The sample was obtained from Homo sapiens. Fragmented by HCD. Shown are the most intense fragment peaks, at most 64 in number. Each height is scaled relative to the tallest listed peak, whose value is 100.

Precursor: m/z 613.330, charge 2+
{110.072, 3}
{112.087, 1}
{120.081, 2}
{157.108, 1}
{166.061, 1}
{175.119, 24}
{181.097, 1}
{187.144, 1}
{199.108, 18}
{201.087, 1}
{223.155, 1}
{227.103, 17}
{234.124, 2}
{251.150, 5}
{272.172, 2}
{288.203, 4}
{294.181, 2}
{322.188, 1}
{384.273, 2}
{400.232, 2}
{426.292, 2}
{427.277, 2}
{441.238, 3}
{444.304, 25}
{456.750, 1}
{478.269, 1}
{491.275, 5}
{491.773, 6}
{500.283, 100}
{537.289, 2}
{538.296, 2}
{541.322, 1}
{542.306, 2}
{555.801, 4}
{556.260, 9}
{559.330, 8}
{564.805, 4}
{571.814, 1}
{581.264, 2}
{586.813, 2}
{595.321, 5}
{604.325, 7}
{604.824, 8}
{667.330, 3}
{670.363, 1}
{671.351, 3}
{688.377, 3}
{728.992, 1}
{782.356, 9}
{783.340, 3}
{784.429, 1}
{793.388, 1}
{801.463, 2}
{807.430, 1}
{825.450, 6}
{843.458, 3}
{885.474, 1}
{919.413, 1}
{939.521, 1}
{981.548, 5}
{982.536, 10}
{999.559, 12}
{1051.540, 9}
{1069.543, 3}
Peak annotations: y8++ = 500.283; y3 = 444.304; y1 = 175.119; a2 = 199.108; b2 = 227.103; y8 = 999.559; y8-NH3 = 982.536; b7 = 782.356; b9 = 1051.540; int. PTLED = 556.260; p-NH3++ = 604.824; y4 = 559.330; p-H2O++ = 604.325; y8-NH3++ = 491.773; y8-H2O = 981.548; y8-H2O++ = 491.275; y9++ = 564.805; y9-H2O++ = 555.801; y5 = 688.377; b6 = 667.330; int. EPTL = 441.238; y5-NH3 = 671.351; y6 = 801.463; y3-H2O = 426.292; y3-NH3 = 427.277; y4-NH3 = 542.306; y1-H2O = 157.108; y7-NH3 = 885.474; y4-H2O = 541.322; y6-NH3 = 784.429; imm. R-NH3 = 112.087; y5-H2O = 670.363
Possible sequences: {"PEPTLEDIRR": 0.99}
Bond coverage: 7 of 9; Taxon: Homo sapiens